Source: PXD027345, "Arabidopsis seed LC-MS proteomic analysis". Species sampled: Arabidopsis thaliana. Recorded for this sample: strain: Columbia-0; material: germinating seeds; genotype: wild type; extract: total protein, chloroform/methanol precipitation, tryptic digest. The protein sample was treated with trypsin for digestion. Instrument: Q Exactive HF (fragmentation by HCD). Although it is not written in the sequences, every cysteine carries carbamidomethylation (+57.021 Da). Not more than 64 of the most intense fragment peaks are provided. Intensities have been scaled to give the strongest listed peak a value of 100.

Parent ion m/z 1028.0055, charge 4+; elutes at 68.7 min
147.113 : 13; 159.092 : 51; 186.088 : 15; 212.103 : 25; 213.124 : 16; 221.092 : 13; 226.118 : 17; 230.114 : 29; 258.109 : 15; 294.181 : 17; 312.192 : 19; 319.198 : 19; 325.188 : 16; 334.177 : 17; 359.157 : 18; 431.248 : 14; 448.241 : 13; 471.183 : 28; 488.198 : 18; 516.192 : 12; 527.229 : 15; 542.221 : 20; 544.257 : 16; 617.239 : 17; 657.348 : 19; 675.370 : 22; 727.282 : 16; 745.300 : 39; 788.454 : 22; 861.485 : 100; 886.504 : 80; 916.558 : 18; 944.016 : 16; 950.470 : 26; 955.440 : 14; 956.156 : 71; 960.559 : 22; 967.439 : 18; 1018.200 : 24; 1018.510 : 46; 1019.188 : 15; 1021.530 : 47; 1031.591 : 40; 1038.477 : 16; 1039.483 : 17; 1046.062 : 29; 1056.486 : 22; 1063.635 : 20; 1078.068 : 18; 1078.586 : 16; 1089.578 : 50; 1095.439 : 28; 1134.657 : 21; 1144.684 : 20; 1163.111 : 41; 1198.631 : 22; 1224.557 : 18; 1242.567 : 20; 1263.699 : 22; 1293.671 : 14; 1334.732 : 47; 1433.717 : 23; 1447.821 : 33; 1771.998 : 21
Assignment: TQEEEQPLTWPSGN(+0.98)NAFSGFDPNIIAEAFKINIETAK with an M+1 precursor, 50%; or TQEEEQPLTWPSGNN(+0.98)AFSGFDPNIIAEAFKINIETAK with an M+1 precursor, 40%
Precursor neutral mass: 4107.993 Da (M+1 peak)
Fragment matches under the best match:
147.113 : 13 y1; 159.092 : 51 imm W; 186.088 : 15 internal NA; 212.103 : 25 b2-H2O; 213.124 : 16 none; 221.092 : 13 none; 226.118 : 17 internal QP; 230.114 : 29 b2; 258.109 : 15 internal QE; 294.181 : 17 internal PLT-H2O; 312.192 : 19 internal PLT; 319.198 : 19 y3; 325.188 : 16 internal PNI; 334.177 : 17 none; 359.157 : 18 b3; 431.248 : 14 none; 448.241 : 13 y4; 471.183 : 28 internal PSGN(+0.98)N; 488.198 : 18 b4; 516.192 : 12 internal QEEE; 527.229 : 15 none; 542.221 : 20 internal PSGN(+0.98)NA; 544.257 : 16 none; 617.239 : 17 b5; 657.348 : 19 none; 675.370 : 22 y6; 727.282 : 16 none; 745.300 : 39 b6; 788.454 : 22 y7; 861.485 : 100 none; 886.504 : 80 y16²⁺; 916.558 : 18 none; 944.016 : 16 y17²⁺; 950.470 : 26 none; 955.440 : 14 b8; 956.156 : 71 y27³⁺; 960.559 : 22 none; 967.439 : 18 none; 1018.200 : 24 none; 1018.510 : 46 none; 1019.188 : 15 none; 1021.530 : 47 none; 1031.591 : 40 none; 1038.477 : 16 b9-H2O; 1039.483 : 17 b9-H2O M+1; 1046.062 : 29 y19²⁺; 1056.486 : 22 b9; 1063.635 : 20 none; 1078.068 : 18 none; 1078.586 : 16 none; 1089.578 : 50 y20²⁺; 1095.439 : 28 none; 1134.657 : 21 y10; 1144.684 : 20 none; 1163.111 : 41 y21²⁺; 1198.631 : 22 y22²⁺; 1224.557 : 18 b10-H2O; 1242.567 : 20 b10; 1263.699 : 22 y11; 1293.671 : 14 none; 1334.732 : 47 y12; 1433.717 : 23 y27²⁺; 1447.821 : 33 y13; 1771.998 : 21 y16